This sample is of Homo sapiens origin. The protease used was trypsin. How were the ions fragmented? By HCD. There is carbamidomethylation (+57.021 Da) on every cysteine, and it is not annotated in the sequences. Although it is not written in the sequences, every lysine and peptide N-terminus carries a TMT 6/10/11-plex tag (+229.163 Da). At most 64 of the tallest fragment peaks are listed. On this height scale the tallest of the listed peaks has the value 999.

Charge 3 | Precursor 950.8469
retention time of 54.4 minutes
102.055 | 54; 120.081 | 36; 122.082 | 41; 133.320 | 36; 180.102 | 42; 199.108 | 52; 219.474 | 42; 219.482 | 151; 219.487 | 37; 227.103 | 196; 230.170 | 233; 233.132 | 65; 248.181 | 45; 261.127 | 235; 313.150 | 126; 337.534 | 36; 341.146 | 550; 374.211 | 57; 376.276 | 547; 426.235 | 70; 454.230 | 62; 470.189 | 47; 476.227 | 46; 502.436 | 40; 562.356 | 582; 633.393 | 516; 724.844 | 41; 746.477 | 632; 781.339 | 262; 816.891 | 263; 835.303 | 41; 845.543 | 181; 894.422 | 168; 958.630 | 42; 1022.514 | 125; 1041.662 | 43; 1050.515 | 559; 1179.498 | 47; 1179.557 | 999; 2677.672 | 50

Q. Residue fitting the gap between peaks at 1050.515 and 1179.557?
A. A difference of 129.042 is observed; it matches glutamate (E), residue mass 129.043.

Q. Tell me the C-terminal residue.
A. It is lysine (K).

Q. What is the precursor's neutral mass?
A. The expression (m/z − 1.00728) × 3 evaluates to 2849.519 Da.

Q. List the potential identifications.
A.
- FCEDIGVEPENIIM[+15.9949]LVLAWK - 99%

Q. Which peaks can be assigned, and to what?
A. 102.055 -> immonium E; 120.081 -> immonium F; 199.108 -> internal EP-CO; 227.103 -> internal EP; 230.170 -> tag ion; 233.132 -> internal IM[+15.9949]-CO; 261.127 -> internal IM[+15.9949]; 341.146 -> internal PEN; 374.211 -> internal IIM[+15.9949]; 376.276 -> y1; 454.230 -> internal PENI; 470.189 -> internal EPEN; 562.356 -> y2; 633.393 -> y3; 746.477 -> y4; 781.339 -> b4; 845.543 -> y5; 894.422 -> b5; 958.630 -> y6; 1022.514 -> a7; 1041.662 -> y7-CH4SO; 1050.515 -> b7; 1179.557 -> b8

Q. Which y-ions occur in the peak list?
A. y1, y2, y3, y4, y5 and y6.

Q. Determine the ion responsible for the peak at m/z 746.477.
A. The signal at m/z 746.477 corresponds to y4, namely the last 4 residues (LAWK), charge 1+.